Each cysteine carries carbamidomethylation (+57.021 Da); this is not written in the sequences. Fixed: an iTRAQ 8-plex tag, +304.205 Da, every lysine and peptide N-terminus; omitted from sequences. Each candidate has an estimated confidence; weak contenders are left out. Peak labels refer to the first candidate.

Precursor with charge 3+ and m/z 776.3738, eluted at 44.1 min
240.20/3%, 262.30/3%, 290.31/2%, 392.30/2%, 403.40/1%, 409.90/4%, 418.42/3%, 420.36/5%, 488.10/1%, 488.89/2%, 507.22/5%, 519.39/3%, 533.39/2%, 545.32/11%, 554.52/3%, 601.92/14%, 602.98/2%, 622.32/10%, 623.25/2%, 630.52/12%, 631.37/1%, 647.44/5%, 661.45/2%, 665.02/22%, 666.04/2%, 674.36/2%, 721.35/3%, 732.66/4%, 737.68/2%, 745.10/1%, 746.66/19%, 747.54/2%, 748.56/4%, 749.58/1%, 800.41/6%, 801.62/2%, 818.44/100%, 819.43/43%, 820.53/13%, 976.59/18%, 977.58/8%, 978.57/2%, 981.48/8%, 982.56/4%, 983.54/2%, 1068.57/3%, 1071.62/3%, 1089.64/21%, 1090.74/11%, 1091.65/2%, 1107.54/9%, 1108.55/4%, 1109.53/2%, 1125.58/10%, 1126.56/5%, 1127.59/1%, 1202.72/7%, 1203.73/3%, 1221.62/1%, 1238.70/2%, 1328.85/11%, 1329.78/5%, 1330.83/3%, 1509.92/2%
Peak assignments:
y3 392.30
y4 507.22
y5 622.32
y6 721.35
y7 818.44
y7^2 409.90
y8 981.48
y9 1068.57
y10 1125.58
y11 1238.70
b1 418.42
b2 533.39
b3 661.45
b6 976.59
b7 1089.64
b7^2 545.32
b8 1202.72
b8^2 601.92
b9^2 630.52
b11 1509.92
y7-H2O 800.41
y10-H2O 1107.54
b7-H2O 1071.62
b10-H2O 1328.85
b10-H2O^2 665.02
b11-H2O^2 746.66
y5 isotope 623.25
y7 isotope 819.43
b6 isotope 977.58
y8 isotope 982.56
b7 isotope 1090.74
y10 isotope 1126.56
b8 isotope 1203.73
Possible peptides:
1) LDQEDALLGSYPVDDGCR (99%)
Precursor mass error: -2.5 ppm
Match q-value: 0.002
Precursor neutral mass: 2326.100 Da

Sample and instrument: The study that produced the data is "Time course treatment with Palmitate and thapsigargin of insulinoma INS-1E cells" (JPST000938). The origin of the sample is Rattus rattus. Recorded for this sample: material: INS-1E insulinoma cells; strain: INS-1E. enzyme=trypsin. How were the spectra acquired? On LTQ Orbitrap Velos, using CID. Low-resolution MS/MS; allow 0.5 m/z on fragment masses.